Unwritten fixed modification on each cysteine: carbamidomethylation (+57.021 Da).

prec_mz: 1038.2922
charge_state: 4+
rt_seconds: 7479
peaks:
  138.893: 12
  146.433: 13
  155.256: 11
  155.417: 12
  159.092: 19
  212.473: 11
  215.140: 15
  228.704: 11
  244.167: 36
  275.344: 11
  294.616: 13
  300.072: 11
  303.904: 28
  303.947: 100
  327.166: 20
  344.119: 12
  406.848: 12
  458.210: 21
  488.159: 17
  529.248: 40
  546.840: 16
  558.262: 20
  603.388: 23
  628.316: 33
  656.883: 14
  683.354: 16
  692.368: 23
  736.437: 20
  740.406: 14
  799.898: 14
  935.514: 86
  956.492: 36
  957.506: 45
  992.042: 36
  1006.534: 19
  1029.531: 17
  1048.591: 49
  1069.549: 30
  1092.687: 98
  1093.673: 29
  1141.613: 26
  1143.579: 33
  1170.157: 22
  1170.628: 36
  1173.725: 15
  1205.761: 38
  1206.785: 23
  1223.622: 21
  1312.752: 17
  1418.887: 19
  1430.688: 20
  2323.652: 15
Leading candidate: DFHPVPSIIGINNDEYGWILPTIMDPAQKIEEITRK [0.60]
Observed mass: 4149.140 Da
Assigned peaks: 1312.752 y11+, 656.883 y11++, 935.514 y16++, 992.042 y17++, 1048.591 y18++, 1141.613 y19++, 1170.157 y20++, 1006.534 b9+, 344.119 internal NND, 558.262 internal PTIMD, 159.092 imm W

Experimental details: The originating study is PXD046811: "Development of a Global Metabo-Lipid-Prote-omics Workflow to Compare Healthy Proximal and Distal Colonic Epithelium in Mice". Sample: Mus musculus. Sample details: genotype: wild type; health: healthy. enzyme=trypsin. Which instrument and fragmentation? Q Exactive HF-X and HCD.